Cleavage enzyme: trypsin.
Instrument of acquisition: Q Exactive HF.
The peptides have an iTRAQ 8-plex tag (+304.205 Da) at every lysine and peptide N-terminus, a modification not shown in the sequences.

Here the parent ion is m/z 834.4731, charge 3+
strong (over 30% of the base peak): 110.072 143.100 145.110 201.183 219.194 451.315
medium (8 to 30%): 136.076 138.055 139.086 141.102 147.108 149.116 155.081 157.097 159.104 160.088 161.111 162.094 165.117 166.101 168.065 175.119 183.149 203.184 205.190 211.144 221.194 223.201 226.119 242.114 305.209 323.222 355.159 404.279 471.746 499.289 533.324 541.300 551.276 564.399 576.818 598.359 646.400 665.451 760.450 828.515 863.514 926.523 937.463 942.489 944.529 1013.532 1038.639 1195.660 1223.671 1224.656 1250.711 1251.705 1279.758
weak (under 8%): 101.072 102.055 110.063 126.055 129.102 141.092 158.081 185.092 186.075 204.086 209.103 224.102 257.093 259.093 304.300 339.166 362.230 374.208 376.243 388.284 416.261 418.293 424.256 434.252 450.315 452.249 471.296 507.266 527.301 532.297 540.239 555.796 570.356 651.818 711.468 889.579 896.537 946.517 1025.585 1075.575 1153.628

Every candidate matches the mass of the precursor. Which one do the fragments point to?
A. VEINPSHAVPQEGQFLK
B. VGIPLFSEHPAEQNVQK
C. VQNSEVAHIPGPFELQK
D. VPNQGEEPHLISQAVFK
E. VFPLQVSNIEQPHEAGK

A (VEINPSHAVPQEGQFLK). Compare the matched b and y ions: 14 for A, 2 for B, 3 for C, 3 for D and 2 for E.

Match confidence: 0.99
Peak assignments: imm(Q) (101.07) | imm(E) (102.06) | imm(H) (110.07) | whole tag (305.21) | int. PQE (355.16) | b1 (404.28) | y1 (451.32) | b7-H2O^2 (532.30) | b2 (533.32) | int. PQEGQ (540.24) | b7^2 (541.30) | y2 (564.40) | b8^2 (576.82) | b3 (646.40) | y3 (711.47) | b4 (760.45) | y5 (896.54) | b6-H2O (926.52) | b6 (944.53) | y6 (1025.59) | y8 (1250.71) | b9 (1251.71)